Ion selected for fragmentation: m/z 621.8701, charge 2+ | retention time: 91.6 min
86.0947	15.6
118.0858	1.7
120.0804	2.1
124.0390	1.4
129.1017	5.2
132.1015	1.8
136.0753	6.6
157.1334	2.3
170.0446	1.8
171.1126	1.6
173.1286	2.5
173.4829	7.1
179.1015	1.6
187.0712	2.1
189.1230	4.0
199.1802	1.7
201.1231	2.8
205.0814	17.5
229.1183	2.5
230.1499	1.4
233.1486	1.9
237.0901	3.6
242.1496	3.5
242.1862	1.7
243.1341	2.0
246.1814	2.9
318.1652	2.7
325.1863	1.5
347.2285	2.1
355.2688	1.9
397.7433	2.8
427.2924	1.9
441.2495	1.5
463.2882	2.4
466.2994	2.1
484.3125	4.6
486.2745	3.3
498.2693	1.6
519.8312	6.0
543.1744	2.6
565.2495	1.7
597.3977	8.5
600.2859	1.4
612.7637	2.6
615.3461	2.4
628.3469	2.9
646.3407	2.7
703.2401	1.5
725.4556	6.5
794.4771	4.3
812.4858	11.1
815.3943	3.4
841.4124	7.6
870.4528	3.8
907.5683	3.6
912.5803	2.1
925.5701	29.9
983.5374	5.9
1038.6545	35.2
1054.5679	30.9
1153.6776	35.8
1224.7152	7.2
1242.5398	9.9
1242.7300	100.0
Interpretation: KLLEIQSLLDA (99%)
Modified residues: none; Formula: C56H99N13O18; Calculated mass: 1241.7231 Da; Precursor error: +2.0 ppm; Share of listed intensity explained: 70%; Bonds covered: 9 of 10; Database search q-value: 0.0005; Taxon: Homo sapiens; Precursor neutral mass: 1241.726 Da
What each peak is:
86.0947	15.6 (immonium L/I)
118.0858	1.7 (n/a)
120.0804	2.1 (n/a)
124.0390	1.4 (n/a)
129.1017	5.2 (n/a)
132.1015	1.8 (n/a)
136.0753	6.6 (n/a)
157.1334	2.3 (n/a)
170.0446	1.8 (n/a)
171.1126	1.6 (n/a)
173.1286	2.5 (SL-CO internal)
173.4829	7.1 (n/a)
179.1015	1.6 (n/a)
187.0712	2.1 (y(2)-H2O)
189.1230	4.0 (n/a)
199.1802	1.7 (n/a)
201.1231	2.8 (SL internal)
205.0814	17.5 (y(2))
229.1183	2.5 (LD internal)
230.1499	1.4 (n/a)
233.1486	1.9 (n/a)
237.0901	3.6 (n/a)
242.1496	3.5 (IQ internal)
242.1862	1.7 (b(2))
243.1341	2.0 (LE internal)
246.1814	2.9 (n/a)
318.1652	2.7 (y(3))
325.1863	1.5 (n/a)
347.2285	2.1 (n/a)
355.2688	1.9 (b(3))
397.7433	2.8 (b(7)-H2O 2+)
427.2924	1.9 (n/a)
441.2495	1.5 (n/a)
463.2882	2.4 (b(8) 2+)
466.2994	2.1 (b(4)-H2O)
484.3125	4.6 (b(4))
486.2745	3.3 (n/a)
498.2693	1.6 (n/a)
519.8312	6.0 (b(9) 2+)
543.1744	2.6 (n/a)
565.2495	1.7 (n/a)
597.3977	8.5 (b(5))
600.2859	1.4 (n/a)
612.7637	2.6 (n/a)
615.3461	2.4 (n/a)
628.3469	2.9 (n/a)
646.3407	2.7 (y(6))
703.2401	1.5 (n/a)
725.4556	6.5 (b(6))
794.4771	4.3 (b(7)-H2O)
812.4858	11.1 (b(7))
815.3943	3.4 (n/a)
841.4124	7.6 (n/a)
870.4528	3.8 (y(8)-H2O)
907.5683	3.6 (b(8)-H2O)
912.5803	2.1 (n/a)
925.5701	29.9 (b(8))
983.5374	5.9 (y(9)-H2O)
1038.6545	35.2 (b(9))
1054.5679	30.9 (n/a)
1153.6776	35.8 (b(10))
1224.7152	7.2 (n/a)
1242.5398	9.9 (n/a)
1242.7300	100.0 (precursor)

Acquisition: In terms of species, the sample is from Homo sapiens. Recorded for this sample: run type: fraction series; strain: SK-N-MC expressing HLA-A*02:01; material: cells; health: Ewing sarcoma; treatment: untreated; extract: HLA class I peptides (bb7.2 immunoprecipitation); fraction: 8. These peptides were analyzed without prior protease digestion. Analysis was carried out on Orbitrap Fusion.